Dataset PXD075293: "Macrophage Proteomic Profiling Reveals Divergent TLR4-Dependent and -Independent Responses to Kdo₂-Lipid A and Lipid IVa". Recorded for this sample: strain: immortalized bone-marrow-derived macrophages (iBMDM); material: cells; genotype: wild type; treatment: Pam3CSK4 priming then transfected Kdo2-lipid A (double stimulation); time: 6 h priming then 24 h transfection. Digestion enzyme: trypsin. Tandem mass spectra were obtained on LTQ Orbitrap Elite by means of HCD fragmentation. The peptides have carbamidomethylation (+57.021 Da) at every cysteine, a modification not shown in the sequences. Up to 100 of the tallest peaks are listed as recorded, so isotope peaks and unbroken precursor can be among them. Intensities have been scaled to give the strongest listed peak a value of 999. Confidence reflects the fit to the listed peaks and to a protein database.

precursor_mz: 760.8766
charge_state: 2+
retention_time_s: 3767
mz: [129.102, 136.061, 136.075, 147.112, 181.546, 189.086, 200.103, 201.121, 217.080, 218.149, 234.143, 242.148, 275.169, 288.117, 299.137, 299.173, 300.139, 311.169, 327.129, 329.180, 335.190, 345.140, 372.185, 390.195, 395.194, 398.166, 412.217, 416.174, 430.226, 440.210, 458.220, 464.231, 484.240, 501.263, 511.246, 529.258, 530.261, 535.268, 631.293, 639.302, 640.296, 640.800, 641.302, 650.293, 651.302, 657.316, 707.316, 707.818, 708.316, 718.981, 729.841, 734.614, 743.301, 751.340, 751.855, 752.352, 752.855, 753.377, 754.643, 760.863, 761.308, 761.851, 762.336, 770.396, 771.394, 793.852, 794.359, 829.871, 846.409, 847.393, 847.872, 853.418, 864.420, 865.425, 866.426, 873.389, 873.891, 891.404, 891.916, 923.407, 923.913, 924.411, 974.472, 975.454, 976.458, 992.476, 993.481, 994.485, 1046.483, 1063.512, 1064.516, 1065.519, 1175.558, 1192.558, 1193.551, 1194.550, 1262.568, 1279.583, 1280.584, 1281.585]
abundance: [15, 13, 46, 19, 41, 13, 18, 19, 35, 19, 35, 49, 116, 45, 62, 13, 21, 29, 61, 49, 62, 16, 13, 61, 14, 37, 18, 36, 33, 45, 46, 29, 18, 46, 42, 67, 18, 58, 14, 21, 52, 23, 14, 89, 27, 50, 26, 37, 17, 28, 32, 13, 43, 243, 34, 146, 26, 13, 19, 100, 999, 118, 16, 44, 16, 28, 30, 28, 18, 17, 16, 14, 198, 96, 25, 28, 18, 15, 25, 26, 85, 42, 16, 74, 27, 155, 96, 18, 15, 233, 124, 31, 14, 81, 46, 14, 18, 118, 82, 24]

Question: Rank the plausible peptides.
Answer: AGISEAQLTDAETSK
Assignment confidence: 99%

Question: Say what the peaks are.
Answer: 129.102 -> y1-18; 147.112 -> y1; 189.086 -> internal-TS; 200.103 -> internal-AQ; 201.121 -> internal-IS; 217.080 -> internal-SE; 234.143 -> y2; 242.148 -> b3; 288.117 -> internal-SEA; 311.169 -> b4-18; 329.180 -> b4; 335.190 -> y3; 416.174 -> internal-SEAQ; 430.226 -> a5; 440.210 -> b5-18; 458.220 -> b5; 464.231 -> y4; 501.263 -> a6; 511.246 -> b6-18; 529.258 -> b6; 530.261 -> b6 iso1; 535.268 -> y5; 631.293 -> y12-18(2+); 639.302 -> b7-18; 640.296 -> y12(2+); 640.800 -> y12(2+) iso1; 641.302 -> y12(2+) iso2; 650.293 -> y6; 651.302 -> y6 iso1; 657.316 -> b7; 751.340 -> y7; 751.855 -> p-18(2+); 753.377 -> b8-17; 760.863 -> p(2+); 770.396 -> b8; 771.394 -> b8 iso1; 846.409 -> y8-18; 847.393 -> y8-17; 864.420 -> y8; 865.425 -> y8 iso1; 866.426 -> y8 iso2; 974.472 -> y9-18; 975.454 -> y9-17; 976.458 -> y9-17 iso1; 992.476 -> y9; 993.481 -> y9 iso1; 994.485 -> y9 iso2; 1046.483 -> y10-17; 1063.512 -> y10; 1064.516 -> y10 iso1; 1065.519 -> y10 iso2; 1192.558 -> y11; 1262.568 -> y12-17; 1279.583 -> y12; 1280.584 -> y12 iso1; 1281.585 -> y12 iso2

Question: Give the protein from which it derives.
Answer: Actin nucleation-promoting factor WAS (Was, P70315), residues 276 to 290.

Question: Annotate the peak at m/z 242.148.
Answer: m/z 242.148 is labelled b3, which refers to the first 3 residues (AGI), charge 1+.

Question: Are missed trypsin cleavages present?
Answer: Missed sites: 0.